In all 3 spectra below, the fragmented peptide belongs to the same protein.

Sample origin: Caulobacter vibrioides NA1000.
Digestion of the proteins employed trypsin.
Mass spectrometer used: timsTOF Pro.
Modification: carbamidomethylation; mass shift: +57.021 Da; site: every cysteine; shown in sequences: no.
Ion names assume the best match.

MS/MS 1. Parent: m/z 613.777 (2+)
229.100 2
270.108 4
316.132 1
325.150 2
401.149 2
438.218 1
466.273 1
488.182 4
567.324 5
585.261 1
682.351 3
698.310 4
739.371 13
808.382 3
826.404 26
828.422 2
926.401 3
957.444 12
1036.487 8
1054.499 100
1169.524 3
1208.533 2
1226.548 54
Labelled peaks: y(3) +YRK = 466.273; y(4) +T = 567.324; y(5) +D = 682.351; y(6) +G = 739.371; y(7) +S = 826.404; y(8) +M = 957.444; y(9) +P = 1054.499; y(10) +D = 1169.524; y(10)²⁺ = 585.261; b(3) +GDP = 270.108; b(4) +M = 401.149; b(5) +S = 488.182; y(9)-H2O = 1036.487; p = 1226.548; PM internal = 229.100; PMS internal = 316.132
Best candidate: GDPMSGDTYRK
P(correct): 99%

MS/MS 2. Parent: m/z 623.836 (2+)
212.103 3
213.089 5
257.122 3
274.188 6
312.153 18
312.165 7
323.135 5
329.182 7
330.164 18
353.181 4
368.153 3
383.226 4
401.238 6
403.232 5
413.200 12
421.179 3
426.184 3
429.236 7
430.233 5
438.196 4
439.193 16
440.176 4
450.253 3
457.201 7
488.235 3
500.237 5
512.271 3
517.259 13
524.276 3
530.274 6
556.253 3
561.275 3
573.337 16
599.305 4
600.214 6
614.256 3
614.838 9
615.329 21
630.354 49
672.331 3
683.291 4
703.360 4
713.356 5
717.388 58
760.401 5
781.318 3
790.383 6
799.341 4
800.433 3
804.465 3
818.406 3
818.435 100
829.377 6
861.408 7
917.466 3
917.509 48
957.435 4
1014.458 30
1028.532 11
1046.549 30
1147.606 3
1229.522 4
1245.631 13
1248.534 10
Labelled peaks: y(2) +VR = 274.188; y(3) +E = 403.232; y(5) +GI = 573.337; y(6) +G = 630.354; y(7) +S = 717.388; y(8) +T = 818.435; y(9) +V = 917.509; y(10) +E = 1046.549; y(11) +T = 1147.606; b(3) +VTE = 330.164; b(4) +V = 429.236; b(5) +T = 530.274; y(8)-H2O = 800.433; y(9)-H2O²⁺ = 450.253; y(10)-H2O = 1028.532; b(3)-H2O = 312.153; b(5)-H2O = 512.271; b(6)-H2O = 599.305; b(8)-H2O = 713.356; a(4) = 401.238; p-H2O²⁺ = 614.838; p-NH3²⁺ = 615.329
Best candidate: VTEVTSGGIEVR
P(correct): 99%

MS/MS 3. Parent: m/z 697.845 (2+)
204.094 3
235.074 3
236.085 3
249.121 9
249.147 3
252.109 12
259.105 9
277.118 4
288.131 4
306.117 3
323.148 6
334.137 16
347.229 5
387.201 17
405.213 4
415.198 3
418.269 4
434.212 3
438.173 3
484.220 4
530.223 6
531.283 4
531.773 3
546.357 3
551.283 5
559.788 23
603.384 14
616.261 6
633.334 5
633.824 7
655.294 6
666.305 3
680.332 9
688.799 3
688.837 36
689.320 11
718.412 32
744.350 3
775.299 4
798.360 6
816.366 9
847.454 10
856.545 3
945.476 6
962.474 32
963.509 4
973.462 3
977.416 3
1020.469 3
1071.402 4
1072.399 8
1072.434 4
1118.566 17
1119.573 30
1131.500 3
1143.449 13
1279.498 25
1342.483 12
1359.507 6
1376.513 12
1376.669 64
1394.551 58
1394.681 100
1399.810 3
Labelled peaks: y(3) +TVK = 347.229; y(4) +A = 418.269; y(5) +K = 546.357; y(6) +G = 603.384; y(7) +N(deam) = 718.412; y(8) +E = 847.454; y(9) +D = 962.474; y(10)²⁺ +V = 531.283; y(11) +G = 1118.566; y(11)²⁺ = 559.788; y(12)²⁺ +F = 633.334; b(2) +EF = 277.118; b(3) +G = 334.137; b(9) = 977.416; y(11)-NH3²⁺ = 551.283; b(2)-H2O = 259.105; b(4)-H2O = 415.198; b(5)-H2O = 530.223; b(11)-H2O = 1131.500; a(2) = 249.121; p-H2O²⁺ = 688.837; p-NH3²⁺ = 689.320; p = 1394.681
Best candidate: EFGVDEN(deam)GKATVK
P(correct): 99%

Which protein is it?
30S ribosomal protein S1 (CCNA_03702, A0A0H3CCW5).

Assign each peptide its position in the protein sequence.
EFGVDENGKATVK (61-73), GDPMSGDTYRK (448-458), VTEVTSGGIEVR (466-477).

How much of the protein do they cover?
The covered part amounts to 36 of 569 residues (6%).